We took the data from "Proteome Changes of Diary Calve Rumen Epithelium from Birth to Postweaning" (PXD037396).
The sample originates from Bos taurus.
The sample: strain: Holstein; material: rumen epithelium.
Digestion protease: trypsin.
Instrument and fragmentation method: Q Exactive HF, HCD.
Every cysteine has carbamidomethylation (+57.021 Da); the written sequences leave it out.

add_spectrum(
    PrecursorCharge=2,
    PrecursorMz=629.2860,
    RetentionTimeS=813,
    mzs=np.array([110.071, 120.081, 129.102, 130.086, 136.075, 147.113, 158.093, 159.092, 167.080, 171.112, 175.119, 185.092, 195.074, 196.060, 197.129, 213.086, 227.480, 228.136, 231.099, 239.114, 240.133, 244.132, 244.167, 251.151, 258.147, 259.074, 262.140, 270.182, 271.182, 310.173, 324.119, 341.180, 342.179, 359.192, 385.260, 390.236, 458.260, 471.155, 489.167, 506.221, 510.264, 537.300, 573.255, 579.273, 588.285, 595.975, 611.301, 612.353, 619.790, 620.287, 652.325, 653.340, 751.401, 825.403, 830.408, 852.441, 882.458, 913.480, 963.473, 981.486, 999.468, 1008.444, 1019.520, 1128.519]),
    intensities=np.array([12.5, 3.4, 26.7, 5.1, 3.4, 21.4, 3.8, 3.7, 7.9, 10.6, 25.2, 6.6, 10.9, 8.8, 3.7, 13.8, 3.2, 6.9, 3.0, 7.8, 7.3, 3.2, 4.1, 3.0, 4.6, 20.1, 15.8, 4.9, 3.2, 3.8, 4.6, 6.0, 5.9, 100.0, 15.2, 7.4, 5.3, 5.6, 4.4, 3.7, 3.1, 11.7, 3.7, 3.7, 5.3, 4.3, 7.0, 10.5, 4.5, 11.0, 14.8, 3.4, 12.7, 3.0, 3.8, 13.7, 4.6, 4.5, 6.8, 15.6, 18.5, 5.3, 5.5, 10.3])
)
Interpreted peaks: {"120.081": "F immonium", "129.102": "y1-H2O", "130.086": "y1-NH3", "147.113": "y1", "213.086": "b2-CH4SO", "244.132": "y2-H2O", "259.074": "b2-H2O", "262.140": "y2", "390.236": "y3", "489.167": "b4-H2O", "506.221": "int. DFKD", "537.300": "y4", "620.287": "parent-H2O^2", "652.325": "y5", "751.401": "y6", "852.441": "y7", "963.473": "y8-H2O", "981.486": "y8", "1128.519": "y9"}
Possible identities:
- EM(+15.99)ETVDFKDK	0.99
Modified residues: oxidation on M2
Monoisotopic mass: 1256.5595 Da
Bonds covered: 9 of 9
Observed mass: 1256.557 Da
Residues whose order the peaks leave open: none